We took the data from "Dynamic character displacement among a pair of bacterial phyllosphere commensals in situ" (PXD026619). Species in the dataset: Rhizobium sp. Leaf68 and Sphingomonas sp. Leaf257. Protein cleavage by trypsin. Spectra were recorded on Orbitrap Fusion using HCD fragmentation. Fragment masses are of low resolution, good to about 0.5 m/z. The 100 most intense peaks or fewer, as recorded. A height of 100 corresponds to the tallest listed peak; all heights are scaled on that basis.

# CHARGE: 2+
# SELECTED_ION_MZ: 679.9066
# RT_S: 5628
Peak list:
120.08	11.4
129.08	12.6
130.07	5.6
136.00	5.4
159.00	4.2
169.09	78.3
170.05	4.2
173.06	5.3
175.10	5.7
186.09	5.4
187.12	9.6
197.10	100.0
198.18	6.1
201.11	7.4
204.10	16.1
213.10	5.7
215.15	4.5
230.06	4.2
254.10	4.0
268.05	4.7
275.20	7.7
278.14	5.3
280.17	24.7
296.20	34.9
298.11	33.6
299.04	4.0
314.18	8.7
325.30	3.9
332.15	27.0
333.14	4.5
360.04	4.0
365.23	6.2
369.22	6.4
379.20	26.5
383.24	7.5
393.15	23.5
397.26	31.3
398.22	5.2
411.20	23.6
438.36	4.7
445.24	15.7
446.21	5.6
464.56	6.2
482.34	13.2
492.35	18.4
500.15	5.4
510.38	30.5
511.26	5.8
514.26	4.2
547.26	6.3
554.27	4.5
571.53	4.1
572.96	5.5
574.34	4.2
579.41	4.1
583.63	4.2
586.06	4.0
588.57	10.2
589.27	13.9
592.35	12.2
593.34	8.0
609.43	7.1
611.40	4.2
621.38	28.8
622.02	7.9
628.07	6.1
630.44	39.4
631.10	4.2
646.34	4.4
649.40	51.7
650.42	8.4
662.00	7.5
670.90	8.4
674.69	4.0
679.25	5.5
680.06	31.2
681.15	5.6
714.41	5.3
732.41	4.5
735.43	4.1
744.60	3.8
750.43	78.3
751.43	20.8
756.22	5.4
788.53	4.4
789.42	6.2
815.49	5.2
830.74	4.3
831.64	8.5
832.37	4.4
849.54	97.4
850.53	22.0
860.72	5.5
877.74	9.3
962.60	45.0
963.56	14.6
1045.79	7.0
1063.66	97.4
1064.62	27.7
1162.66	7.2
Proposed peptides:
* VPVTIVTGFLGAGK [0.99]
Modified residues: none | Monoisotopic mass: 1357.7969 Da | Mass error: +1.3 ppm | Intensity explained: 70% | Observed mass: 1357.799 Da
Annotation: 204.10: y2, 275.20: y3, 332.15: y4, 445.24: y5, 592.35: y6, 649.40: y7, 750.43: y8, 849.54: y9, 962.60: y10, 1063.66: y11, 1162.66: y12, 630.44: y13^2+, 197.10: b2, 296.20: b3, 397.26: b4, 510.38: b5, 609.43: b6, 129.08: y1-H2O, 187.12: y2-NH3, 314.18: y4-H2O, 574.34: y6-H2O, 732.41: y8-H2O, 621.38: y13-H2O^2+, 278.14: b3-H2O, 379.20: b4-H2O, 492.35: b5-H2O, 169.09: a2, 369.22: a4, 482.34: a5, 670.90: p-H2O^2+, 120.08: F immonium, 398.22: b4 iso1, 446.21: y5 iso1, 511.26: b5 iso1, 650.42: y7 iso1, 751.43: y8 iso1, 850.53: y9 iso1, 963.56: y10 iso1, 1064.62: y11 iso1